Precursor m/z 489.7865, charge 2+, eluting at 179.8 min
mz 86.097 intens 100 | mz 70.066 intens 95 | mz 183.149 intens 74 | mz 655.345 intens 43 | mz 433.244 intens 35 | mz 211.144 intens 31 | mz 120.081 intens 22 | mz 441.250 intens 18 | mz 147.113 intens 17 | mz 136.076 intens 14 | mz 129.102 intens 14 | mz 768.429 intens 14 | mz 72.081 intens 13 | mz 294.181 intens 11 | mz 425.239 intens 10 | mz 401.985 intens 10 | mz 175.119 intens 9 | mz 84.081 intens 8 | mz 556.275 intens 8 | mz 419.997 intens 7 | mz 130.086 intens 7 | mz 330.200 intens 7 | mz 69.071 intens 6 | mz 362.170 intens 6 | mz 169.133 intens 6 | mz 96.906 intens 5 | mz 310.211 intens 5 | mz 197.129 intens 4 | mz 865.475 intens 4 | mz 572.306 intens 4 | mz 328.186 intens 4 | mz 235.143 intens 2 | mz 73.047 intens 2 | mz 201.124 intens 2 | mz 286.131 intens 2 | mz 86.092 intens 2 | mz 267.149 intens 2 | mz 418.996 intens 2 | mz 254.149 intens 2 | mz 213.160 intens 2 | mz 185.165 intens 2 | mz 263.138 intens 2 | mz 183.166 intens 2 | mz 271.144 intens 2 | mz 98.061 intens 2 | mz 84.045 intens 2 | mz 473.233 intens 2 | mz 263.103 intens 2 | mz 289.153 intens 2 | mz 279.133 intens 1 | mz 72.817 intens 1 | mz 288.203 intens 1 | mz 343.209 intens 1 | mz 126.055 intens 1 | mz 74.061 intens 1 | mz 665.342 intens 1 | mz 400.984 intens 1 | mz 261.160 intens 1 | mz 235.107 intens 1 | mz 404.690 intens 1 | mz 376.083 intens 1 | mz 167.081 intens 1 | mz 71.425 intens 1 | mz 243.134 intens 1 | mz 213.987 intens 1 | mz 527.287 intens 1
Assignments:
m/z 147.113: y1
m/z 294.181: y2
m/z 441.250: y3
m/z 556.275: y4
m/z 655.345: y5
m/z 768.429: y6
m/z 865.475: y7
m/z 433.244: y7++
m/z 211.144: b2
m/z 129.102: y1-H2O
m/z 130.086: y1-NH3
m/z 183.149: a2
m/z 185.165: int. IV-CO
m/z 213.160: int. IV
m/z 235.107: int. DF-CO
m/z 263.103: int. DF
m/z 310.211: int. PIV
m/z 328.186: int. IVD
m/z 362.170: int. VDF
m/z 425.239: int. PIVD
m/z 572.306: int. PIVDF
m/z 70.066: imm(P)
m/z 72.081: imm(V)
m/z 84.081: imm(K-NH3)
m/z 86.097: imm(L/I)
m/z 120.081: imm(F)
Suggested sequence: IPIVDFFK
Estimated confidence: 99%
Modifications: none
Chemical formula: C50H75N9O11
Precursor mass error: -0.2 ppm
Share of listed intensity explained: 82%
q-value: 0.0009
Observed mass: 977.558 Da

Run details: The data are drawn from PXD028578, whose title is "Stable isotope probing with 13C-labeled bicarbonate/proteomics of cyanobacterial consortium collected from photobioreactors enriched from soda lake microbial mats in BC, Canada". Sample origin: Phormidium sp. OSCR. Conditions of this sample: material: cell pellet; treatment: 13C-bicarbonate (2% 13C); setting: stirred photobioreactor, 16:8 h light:dark. Protein digestion was performed with trypsin. Spectra were recorded on Q Exactive using HCD fragmentation.